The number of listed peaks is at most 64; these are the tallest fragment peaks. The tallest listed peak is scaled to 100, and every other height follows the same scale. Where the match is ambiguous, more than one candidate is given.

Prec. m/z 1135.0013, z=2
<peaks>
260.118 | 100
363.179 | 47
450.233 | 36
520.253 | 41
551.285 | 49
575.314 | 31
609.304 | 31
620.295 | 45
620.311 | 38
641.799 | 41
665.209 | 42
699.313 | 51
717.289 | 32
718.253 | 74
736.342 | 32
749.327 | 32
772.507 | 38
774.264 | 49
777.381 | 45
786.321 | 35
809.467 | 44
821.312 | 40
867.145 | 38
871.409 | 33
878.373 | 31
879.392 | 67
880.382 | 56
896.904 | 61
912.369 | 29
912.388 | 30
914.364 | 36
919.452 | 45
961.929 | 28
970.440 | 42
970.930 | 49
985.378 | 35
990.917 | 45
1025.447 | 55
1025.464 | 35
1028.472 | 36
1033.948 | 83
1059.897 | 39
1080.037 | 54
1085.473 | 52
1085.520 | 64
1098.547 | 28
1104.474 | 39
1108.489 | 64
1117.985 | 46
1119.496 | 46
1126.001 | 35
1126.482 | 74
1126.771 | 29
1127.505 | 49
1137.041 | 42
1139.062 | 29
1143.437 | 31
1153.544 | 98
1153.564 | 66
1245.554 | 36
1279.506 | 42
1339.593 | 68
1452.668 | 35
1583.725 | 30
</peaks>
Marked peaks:
620.30: y6
641.80: y11++
749.33: y7
777.38: y14++
878.37: y8
912.37: b8-H2O
961.93: b17++
1025.45: y9
1033.95: y18++
1126.00: precursor-H2O++
1126.48: precursor-NH3++
1153.54: y10
1339.59: y12
1452.67: y13
Suggested sequence: TTQFSC[Trioxidation]TLGEKFEETTADGR, 80%
Observed mass: 2267.988 Da

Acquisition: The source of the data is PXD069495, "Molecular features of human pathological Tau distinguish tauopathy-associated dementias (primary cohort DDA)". Species: Homo sapiens. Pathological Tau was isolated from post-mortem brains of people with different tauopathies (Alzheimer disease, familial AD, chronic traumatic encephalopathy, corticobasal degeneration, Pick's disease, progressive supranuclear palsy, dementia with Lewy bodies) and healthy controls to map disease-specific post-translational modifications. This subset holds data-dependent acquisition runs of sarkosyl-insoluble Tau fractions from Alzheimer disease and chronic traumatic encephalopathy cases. Protease used: trypsin. The instrument in this experiment was timsTOF Pro.